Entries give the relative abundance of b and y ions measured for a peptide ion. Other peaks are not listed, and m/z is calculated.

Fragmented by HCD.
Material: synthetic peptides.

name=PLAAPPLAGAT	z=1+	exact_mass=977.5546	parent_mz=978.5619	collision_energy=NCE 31
m/z (Th)	intensity	label
859.5036	3	b10
788.4665	4	b9
731.4450	9	b8
697.3879	4	y8
660.4079	8	b7
626.3508	100	y7
529.2980	6	y6
450.2711	9	b5
353.2183	7	b4
282.1812	7	b3
211.1441	5	b2

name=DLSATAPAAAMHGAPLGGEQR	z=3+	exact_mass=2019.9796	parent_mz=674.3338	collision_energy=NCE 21
m/z (Th)	intensity	label
896.9416	100	y19 2+
884.4584	3	y9
853.4256	37	y18 2+
817.9070	73	y17 2+
767.3832	42	y16 2+
756.3999	4	y7
731.8646	98	y15 2+
647.8197	1	y13 2+
612.3011	1	y12 2+
559.2722	10	b6
546.2631	1	y5
489.2416	2	y4
488.2351	9	b5
387.1874	5	b4
378.7036	2	y7 2+
316.1503	15	b3
229.1183	37	b2

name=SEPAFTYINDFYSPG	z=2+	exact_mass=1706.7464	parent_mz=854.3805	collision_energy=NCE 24
m/z (Th)	intensity	label
1535.6689	14	b13
1448.6368	6	b12
1285.5735	6	b11
1176.5208	3	y10
1138.5051	4	b10
1075.4731	3	y9
1023.4782	2	b9
912.4098	4	y8
909.4352	6	b8
799.3257	4	y7
796.3512	4	b7
633.2878	5	b6
570.2559	1	y5
532.2402	7	b5
423.1874	2	y4
385.1718	3	b4
260.1241	37	y3
217.0819	3	b2
173.0921	100	y2

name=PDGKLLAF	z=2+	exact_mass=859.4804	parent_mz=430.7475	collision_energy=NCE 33
m/z (Th)	intensity	label
763.4349	18	y7
695.4086	12	b7
648.4079	11	y6
624.3715	14	b6
511.2875	23	b5
398.2034	27	b4
350.2074	3	y3
348.2080	3	b7 2+
312.6894	5	b6 2+
270.1085	6	b3
237.1234	35	y2
213.0870	21	b2
166.0863	100	y1

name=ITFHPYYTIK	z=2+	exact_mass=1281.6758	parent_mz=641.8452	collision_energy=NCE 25
m/z (Th)	intensity	label
1169.5990	3	y9
1136.5775	7	b9
1068.5513	15	y8
1023.4935	10	b8
921.4828	20	y7
784.4240	100	y6
759.3824	2	b6
687.3712	5	y5
596.3191	1	b5
585.3031	56	y9 2+
534.7793	60	y8 2+
524.3079	5	y4
512.2504	4	b8 2+
499.2664	46	b4
461.2451	45	y7 2+
361.2445	8	y3
260.1969	9	y2
215.1390	20	b2
147.1128	28	y1

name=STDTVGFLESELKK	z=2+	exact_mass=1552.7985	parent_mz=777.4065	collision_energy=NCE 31
m/z (Th)	intensity	label
1365.7261	7	y12
1250.6991	7	y11
1149.6514	20	y10
1050.5830	100	y9
993.5615	16	y8
846.4931	24	y7
821.4039	1	b8
733.8905	3	y13 2+
733.4091	16	y6
708.3199	2	b7
683.3666	10	y12 2+
625.8531	7	y11 2+
604.3665	16	y5
575.3293	5	y10 2+
561.2515	4	b6
525.7951	4	y9 2+
517.3344	4	y4
504.2300	7	b5
405.1616	51	b4
388.2918	11	y3
304.1139	17	b3
275.2078	12	y2
189.0870	26	b2
147.1128	8	y1

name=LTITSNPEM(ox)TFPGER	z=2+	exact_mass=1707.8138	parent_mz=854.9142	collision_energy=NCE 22
m/z (Th)	intensity	label
1534.7094	2	b14
1494.6893	3	y13
1381.6052	16	y12
1280.5576	23	y11
1251.5925	14	b11
1193.5255	25	y10
1104.5242	4	b10
1079.4827	100	y9
1003.4765	3	b9
982.4299	3	y8
856.4411	2	b8
853.3873	6	y7
798.3721	5	y14 2+
747.8483	33	y13 2+
706.3519	11	y6
691.3063	24	y12 2+
640.7824	3	y11 2+
630.3457	22	b6
605.3042	15	y5
597.2664	6	y10 2+
540.2449	7	y9 2+
516.3028	6	b5
458.2358	88	y4
429.2708	18	b4
361.1830	5	y3
328.2231	3	b3
215.1390	10	b2
175.1190	6	y1

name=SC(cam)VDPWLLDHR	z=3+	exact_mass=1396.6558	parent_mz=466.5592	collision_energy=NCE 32
m/z (Th)	intensity	label
1051.5320	2	y8
936.5050	10	y7
858.3815	2	b7
839.4523	12	y6
745.2974	7	b6
653.3729	41	y5
575.8038	3	y9 2+
559.2181	5	b5
540.2889	43	y4
526.2696	13	y8 2+
468.7561	52	y7 2+
462.1653	9	b4
427.2048	18	y3
420.2298	6	y6 2+
347.1384	3	b3
327.1901	2	y5 2+
312.1779	100	y2
270.6481	6	y4 2+
248.0699	29	b2
175.1190	13	y1
156.5926	2	y2 2+

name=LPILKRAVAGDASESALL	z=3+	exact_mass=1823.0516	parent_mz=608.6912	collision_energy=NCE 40
m/z (Th)	intensity	label
1421.8110	4	b14
1292.7686	5	b13
1205.7365	10	b12
1134.6993	24	b11
1019.6724	5	b10
962.6509	11	b9
891.6138	13	b8
792.5454	5	b7
754.9252	10	b15 2+
721.5083	5	b6
711.4092	20	b14 2+
646.8879	35	b13 2+
603.3719	35	b12 2+
567.8533	52	b11 2+
481.8291	5	b9 2+
446.3105	3	b8 2+
437.3122	12	b4
324.2282	47	b3
245.1860	37	y2
211.1441	100	b2
132.1019	77	y1

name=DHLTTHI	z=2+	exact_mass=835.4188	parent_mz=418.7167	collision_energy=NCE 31
m/z (Th)	intensity	label
584.3402	17	y5
471.2562	28	y4
467.2249	8	b4
370.2085	13	y3
366.1772	25	b3
361.2032	13	y6 2+
269.1608	39	y2
253.0931	100	b2
132.1019	10	y1

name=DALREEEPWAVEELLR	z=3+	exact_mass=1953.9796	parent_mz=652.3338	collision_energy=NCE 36
m/z (Th)	intensity	label
1197.5535	14	b10
1126.5164	10	b9
1112.6099	5	y9
1015.5571	19	y8
940.4371	20	b8
843.3843	100	b7
829.4778	88	y7
828.4230	1	y13 2+
758.4407	73	y6
714.3417	30	b6
659.3723	85	y5
599.2804	11	b10 2+
585.2991	7	b5
563.7618	6	b9 2+
556.8086	3	y9 2+
530.3297	43	y4
470.7222	9	b8 2+
456.2565	6	b4
422.1958	3	b7 2+
401.2871	19	y3
300.1554	5	b3
288.2030	9	y2
187.0713	9	b2
175.1190	31	y1

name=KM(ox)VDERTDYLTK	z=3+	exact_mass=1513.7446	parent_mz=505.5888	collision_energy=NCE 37
m/z (Th)	intensity	label
1154.5146	10	b9
1140.5531	10	y9
991.4513	16	b8
740.3825	6	y6
693.8321	8	y11 2+
639.3348	6	y5
634.3030	4	b10 2+
620.3144	33	y10 2+
619.2756	4	b5
577.7610	29	b9 2+
570.7802	6	y9 2+
524.3079	18	y4
513.2667	61	y8 2+
496.2293	84	b8 2+
490.2330	18	b4
448.7455	6	y7 2+
361.2445	16	y3
276.1376	8	b2
248.1605	100	y2
147.1128	96	y1

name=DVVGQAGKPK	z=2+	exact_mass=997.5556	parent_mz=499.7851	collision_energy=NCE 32
m/z (Th)	intensity	label
784.4676	60	y8
685.3992	100	y7
628.3777	11	y6
570.2882	2	b6
500.3191	23	y5
499.2511	2	b5
429.2820	14	y4
392.7374	31	y8 2+
372.2605	3	y3
371.1925	3	b4
343.2032	7	y7 2+
314.6925	4	y6 2+
314.1711	10	b3
244.1656	19	y2
215.1026	71	b2
147.1128	3	y1

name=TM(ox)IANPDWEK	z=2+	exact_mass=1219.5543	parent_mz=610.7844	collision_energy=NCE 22
m/z (Th)	intensity	label
1074.4561	5	b9
972.4785	100	y8
945.4135	3	b8
859.3945	64	y7
788.3574	35	y6
759.3342	3	b7
674.3144	46	y5
577.2617	2	y4
560.2606	11	y9 2+
547.2545	19	b5
486.7429	2	y8 2+
462.2347	7	y3
433.2115	21	b4
362.1744	30	b3
276.1554	6	y2
249.0903	73	b2
147.1128	4	y1